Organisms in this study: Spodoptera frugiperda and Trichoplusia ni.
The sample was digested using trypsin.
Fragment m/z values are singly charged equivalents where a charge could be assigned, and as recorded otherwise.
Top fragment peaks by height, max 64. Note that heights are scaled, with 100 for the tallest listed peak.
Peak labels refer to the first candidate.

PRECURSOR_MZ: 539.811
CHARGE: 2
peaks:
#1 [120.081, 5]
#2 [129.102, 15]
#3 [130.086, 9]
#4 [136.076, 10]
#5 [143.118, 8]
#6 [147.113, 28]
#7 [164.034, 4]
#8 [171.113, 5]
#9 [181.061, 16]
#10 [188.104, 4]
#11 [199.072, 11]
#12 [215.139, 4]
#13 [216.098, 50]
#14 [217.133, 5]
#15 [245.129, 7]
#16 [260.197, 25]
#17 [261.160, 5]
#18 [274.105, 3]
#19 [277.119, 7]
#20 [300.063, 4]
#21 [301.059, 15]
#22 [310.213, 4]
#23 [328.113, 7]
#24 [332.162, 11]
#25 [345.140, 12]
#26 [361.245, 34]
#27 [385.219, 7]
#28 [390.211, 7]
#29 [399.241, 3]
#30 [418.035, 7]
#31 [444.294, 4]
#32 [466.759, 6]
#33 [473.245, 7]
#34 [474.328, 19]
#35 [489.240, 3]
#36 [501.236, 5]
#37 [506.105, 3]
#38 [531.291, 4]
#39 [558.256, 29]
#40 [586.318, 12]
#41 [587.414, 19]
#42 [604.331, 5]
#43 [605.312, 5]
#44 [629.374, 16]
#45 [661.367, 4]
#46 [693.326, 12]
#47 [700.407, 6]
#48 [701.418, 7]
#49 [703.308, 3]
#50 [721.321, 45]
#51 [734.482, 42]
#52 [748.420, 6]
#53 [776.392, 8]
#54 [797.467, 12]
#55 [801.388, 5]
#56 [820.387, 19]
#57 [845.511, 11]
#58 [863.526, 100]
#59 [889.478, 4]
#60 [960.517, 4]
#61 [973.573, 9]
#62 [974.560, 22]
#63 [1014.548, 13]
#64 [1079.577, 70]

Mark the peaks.
ion	m/z
imm F	120.081
y1-H2O	129.102
y1-NH3	130.086
y1	147.113
a2	188.104
b2-NH3	199.072
internal IT	215.139
b2	216.098
y2	260.197
internal FL	261.160
internal EF	277.119
b3-NH3	328.113
b3	345.140
y3	361.245
y4	474.328
y5	587.414
y6	734.482
y7-H2O	845.511
y7	863.526
y8-H2O	973.573
y8-NH3	974.560

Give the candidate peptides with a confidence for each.
SQEFLITLK - 0.99

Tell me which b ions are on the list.
b2 and b3.

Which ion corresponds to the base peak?
Peak m/z 863.526 -> y7: the last 7 residues (EFLITLK), charge 1+.

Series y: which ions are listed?
y1, y2, y3, y4, y5, y6 and y7.

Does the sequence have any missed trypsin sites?
Count: 0.